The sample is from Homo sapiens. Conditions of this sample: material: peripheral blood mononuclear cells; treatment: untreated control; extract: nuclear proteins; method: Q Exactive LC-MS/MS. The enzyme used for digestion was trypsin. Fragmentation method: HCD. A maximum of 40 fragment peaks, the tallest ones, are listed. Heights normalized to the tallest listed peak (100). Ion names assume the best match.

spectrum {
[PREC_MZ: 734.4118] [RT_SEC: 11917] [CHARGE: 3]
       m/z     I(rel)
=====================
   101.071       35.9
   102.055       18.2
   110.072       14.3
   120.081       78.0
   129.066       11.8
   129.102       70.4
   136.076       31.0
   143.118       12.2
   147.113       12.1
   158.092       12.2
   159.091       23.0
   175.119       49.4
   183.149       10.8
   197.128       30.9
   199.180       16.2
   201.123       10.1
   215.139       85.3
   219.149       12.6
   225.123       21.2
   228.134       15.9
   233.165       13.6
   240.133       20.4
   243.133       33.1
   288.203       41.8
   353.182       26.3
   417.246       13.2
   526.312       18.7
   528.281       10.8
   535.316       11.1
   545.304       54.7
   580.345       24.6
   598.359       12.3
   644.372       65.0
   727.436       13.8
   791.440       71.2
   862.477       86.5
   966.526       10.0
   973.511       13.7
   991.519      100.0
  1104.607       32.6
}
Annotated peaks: 175.119 is y1; 288.203 is y2; 417.246 is y3; 545.304 is y4; 644.372 is y5; 791.440 is y6; 862.477 is y7; 991.519 is y8; 1104.607 is y9; 243.133 is b2; 598.359 is b5; 158.092 is y1-17; 528.281 is y4-17; 973.511 is y8-18; 225.123 is b2-18; 353.182 is b3-18; 580.345 is b5-18; 966.526 is b8-18; 102.055 is a1; 215.139 is a2; 228.134 is int. VQ; 101.071 is imm. Q; 120.081 is imm. F
Likeliest peptide: ELQKVKEEIIEAFVQELR
Probability: 99%
Could also be: none close
PTMs: none | Calculated monoisotopic mass: 2200.2103 Da | Precursor error: +1.5 ppm | Share of listed intensity explained: 73% | Bond coverage: 11 of 17 | Species: Homo sapiens | Measured neutral mass: 2200.214 Da | Order taken from the database: E1-L2, Q3-V5, K6-I9